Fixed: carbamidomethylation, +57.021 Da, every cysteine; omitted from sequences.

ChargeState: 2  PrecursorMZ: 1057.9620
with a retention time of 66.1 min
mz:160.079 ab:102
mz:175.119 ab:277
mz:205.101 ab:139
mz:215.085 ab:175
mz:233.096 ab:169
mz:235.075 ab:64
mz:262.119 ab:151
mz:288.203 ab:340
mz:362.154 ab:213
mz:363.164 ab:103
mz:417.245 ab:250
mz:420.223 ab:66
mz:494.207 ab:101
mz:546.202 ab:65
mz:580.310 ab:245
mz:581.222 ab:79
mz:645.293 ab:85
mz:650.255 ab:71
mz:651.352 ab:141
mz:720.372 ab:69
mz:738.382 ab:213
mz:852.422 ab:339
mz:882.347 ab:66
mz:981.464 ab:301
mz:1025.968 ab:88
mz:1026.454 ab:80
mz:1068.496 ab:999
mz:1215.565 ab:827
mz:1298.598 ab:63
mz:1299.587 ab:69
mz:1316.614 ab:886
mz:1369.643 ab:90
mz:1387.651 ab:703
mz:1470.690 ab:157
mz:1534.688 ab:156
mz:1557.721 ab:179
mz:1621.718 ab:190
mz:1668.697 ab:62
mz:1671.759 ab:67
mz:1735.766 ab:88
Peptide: MTFNSM(ox)ATFSENSAYELR
How sure: secure, 99%
Molecular formula: C90H135N23O32S2 | Taxon: Ectocarpus siliculosus | Precursor neutral mass: 2113.909 Da | Order not fixed by the main ion series: M1-T2
Fragment matches: 175.119: y1 | 205.101: a2 | 215.085: b2-H2O | 233.096: b2 | 235.075: internal SM(ox) | 262.119: internal FN | 288.203: y2 | 362.154: b3-H2O | 363.164: internal TFN | 417.245: y3 | 494.207: b4 | 580.310: y4 | 651.352: y5 | 720.372: y6-H2O | 738.382: y6 | 852.422: y7 | 882.347: b8-H2O | 981.464: y8 | 1025.968: precursor-CH4SO²⁺ | 1068.496: y9 | 1215.565: y10 | 1298.598: y11-H2O | 1299.587: y11-NH3 | 1316.614: y11 | 1369.643: y12-H2O | 1387.651: y12 | 1470.690: y13-CH4SO | 1534.688: y13 | 1557.721: y14-CH4SO | 1621.718: y14 | 1671.759: y15-CH4SO | 1735.766: y15

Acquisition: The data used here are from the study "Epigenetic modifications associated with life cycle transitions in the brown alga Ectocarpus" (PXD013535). Species: Ectocarpus siliculosus. Conditions of this sample: strain: Ec32; material: histones from isolated nuclei; extract: acid-extracted histones, SDS-PAGE gel band, protease digest. enzyme=trypsin. Acquisition: HCD on Q Exactive HF-X.